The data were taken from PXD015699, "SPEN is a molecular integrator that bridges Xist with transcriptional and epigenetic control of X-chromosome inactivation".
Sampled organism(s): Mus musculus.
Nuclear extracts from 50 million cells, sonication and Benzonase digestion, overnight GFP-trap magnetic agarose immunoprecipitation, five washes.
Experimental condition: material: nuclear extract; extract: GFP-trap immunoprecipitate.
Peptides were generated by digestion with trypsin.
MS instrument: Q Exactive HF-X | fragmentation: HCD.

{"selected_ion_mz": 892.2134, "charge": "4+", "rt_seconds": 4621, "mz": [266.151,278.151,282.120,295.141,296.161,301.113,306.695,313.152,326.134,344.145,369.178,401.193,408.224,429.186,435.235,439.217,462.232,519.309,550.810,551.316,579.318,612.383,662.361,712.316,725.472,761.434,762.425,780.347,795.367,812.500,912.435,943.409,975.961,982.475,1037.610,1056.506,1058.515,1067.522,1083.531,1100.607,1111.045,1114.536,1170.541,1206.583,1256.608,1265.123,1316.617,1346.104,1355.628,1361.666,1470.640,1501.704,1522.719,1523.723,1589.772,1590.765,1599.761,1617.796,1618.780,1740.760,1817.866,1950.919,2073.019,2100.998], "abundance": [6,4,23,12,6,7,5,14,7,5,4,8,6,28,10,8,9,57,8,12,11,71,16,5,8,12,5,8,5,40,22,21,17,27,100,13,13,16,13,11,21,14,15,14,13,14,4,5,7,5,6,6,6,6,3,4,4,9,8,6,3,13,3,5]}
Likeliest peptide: SGHFPWTVPSQEYSHPLPPTPSVPQSLPGLAVR (90%)
Modified residues: none; Precursor error: +2.6 ppm; Source protein: E3 ubiquitin-protein ligase TRIM8 (Trim8, Q99PJ2); Protein's organism: Mus musculus
Assigned peaks:
612.38: y(6)
306.70: y(6) 2+
725.47: y(7)
812.50: y(8)
1037.61: y(10)
519.31: y(10) 2+
282.12: b(3)
429.19: b(4)
712.32: b(6)
912.44: b(8)
1950.92: b(17)
975.96: b(17) 2+
1265.12: b(23) 2+
795.37: b(7)-H2O
1206.58: b(11)-H2O
1114.54: b(20)-H2O 2+
1256.61: b(23)-NH3 2+
401.19: a(4)
278.15: internal PPT-H2O
295.14: internal PSQ-H2O
296.16: internal PPT
313.15: internal PSQ
435.24: internal SHPL
579.32: internal PPTPSV